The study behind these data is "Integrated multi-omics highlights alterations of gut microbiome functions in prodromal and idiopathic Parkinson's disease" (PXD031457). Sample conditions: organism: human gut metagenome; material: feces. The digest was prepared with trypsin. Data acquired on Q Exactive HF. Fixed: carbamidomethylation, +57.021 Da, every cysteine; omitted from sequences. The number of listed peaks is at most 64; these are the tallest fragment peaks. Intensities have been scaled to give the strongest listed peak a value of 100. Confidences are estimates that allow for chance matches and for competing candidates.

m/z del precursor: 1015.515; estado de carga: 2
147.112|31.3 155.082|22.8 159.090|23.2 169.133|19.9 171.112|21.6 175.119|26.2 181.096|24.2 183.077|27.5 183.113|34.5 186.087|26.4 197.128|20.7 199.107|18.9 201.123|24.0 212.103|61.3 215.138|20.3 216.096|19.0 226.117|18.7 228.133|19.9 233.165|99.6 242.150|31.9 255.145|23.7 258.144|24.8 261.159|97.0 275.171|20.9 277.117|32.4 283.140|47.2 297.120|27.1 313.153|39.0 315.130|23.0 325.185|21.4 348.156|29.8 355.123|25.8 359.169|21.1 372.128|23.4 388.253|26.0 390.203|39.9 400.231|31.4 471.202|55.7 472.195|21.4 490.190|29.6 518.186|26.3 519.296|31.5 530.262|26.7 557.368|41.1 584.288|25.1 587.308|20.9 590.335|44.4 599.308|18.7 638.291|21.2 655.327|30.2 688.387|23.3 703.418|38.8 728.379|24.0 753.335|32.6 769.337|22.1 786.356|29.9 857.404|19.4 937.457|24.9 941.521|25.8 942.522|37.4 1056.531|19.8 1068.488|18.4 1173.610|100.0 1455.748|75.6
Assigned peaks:
* 147.112 = y_1 +K
* 275.171 = y_2 +Q
* 388.253 = y_3 +L
* 519.296 = y_4 +M
* 590.335 = y_5 +A
* 703.418 = y_6 +L
* 1173.610 = y_10
* 587.308 = y_10^2
* 1455.748 = y_14
* 728.379 = y_14^2
* 261.159 = b_2 +LF
* 390.203 = b_3 +E
* 857.404 = b_9
* 258.144 = y_2-NH3
* 530.262 = y_9-NH3^2
* 233.165 = a_2
* 186.087 = int(GGA)
* 212.103 = int(PGG)
* 226.117 = int(GAP)
* 283.140 = int(ANP)
* 297.120 = int(EAN-H2O)
* 315.130 = int(EAN)
* 348.156 = int(FEA)
* 471.202 = int(PCNV)
* 584.288 = int(PCNVL)
* 655.327 = int(PCNVLA)
Peptide: LFEANPGGAPCNVLAMLQK
Certainty: almost certain, 99%
Formula: C89H144N24O26S2
Calculated mass: 2029.0125 Da
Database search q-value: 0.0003
Neutral mass: 2029.015 Da
Residues the ladder does not order: L1-F2, A4-N5, P6-A9, P10-V13